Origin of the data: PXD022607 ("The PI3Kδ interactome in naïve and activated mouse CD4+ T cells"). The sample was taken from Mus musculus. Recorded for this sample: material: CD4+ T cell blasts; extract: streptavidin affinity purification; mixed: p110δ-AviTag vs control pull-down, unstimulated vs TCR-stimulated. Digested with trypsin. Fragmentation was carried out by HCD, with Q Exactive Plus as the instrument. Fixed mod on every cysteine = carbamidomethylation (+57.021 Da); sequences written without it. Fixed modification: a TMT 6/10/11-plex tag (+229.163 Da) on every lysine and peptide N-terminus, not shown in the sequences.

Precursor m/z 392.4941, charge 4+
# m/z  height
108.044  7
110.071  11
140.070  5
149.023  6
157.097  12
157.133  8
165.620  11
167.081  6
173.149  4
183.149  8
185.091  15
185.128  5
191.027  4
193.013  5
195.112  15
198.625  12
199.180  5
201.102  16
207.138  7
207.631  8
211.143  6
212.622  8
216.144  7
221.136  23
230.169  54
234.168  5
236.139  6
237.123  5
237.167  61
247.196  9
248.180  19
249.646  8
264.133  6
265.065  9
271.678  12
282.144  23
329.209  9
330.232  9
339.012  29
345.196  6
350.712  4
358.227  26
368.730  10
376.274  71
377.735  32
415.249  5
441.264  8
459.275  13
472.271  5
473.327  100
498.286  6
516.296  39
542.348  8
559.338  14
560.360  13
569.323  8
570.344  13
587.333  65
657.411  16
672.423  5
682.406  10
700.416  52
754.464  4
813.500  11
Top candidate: QTGAILPPSPK - high
Molecular formula: C66[13C]8H125N15[15N]2O19 | Calculated monoisotopic mass: 1565.9547 Da | Bonds covered: 10 of 10 | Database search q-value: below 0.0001 | From protein: Lipoamide acyltransferase component of branched-chain alpha-keto acid dehydrogenase complex, mitochondrial (Dbt, P53395) | Precursor neutral mass: 1565.947 Da
Marked peaks: y1+ (376.274), y2+ (473.327), y2++ (237.167), y3+ (560.360), y4+ (657.411), y4++ (329.209), y5+ (754.464), y5++ (377.735), b1+ (358.227), b2+ (459.275), b3+ (516.296), b4+ (587.333), b5+ (700.416), b6+ (813.500), y3-H2O+ (542.348), y3-H2O++ (271.678), y5-H2O++ (368.730), b2-H2O+ (441.264), b3-H2O+ (498.286), b4-H2O+ (569.323), b5-H2O+ (682.406), a1+ (330.232), a4+ (559.338), a5+ (672.423), PS-CO internal (157.097), AI-CO internal (157.133), PS-H2O internal (167.081), LP-CO internal (183.149), PS internal (185.091), AI internal (185.128), PP internal (195.112), LP internal (211.143), PPS-H2O internal (264.133), PPS internal (282.144), intact tag (230.169)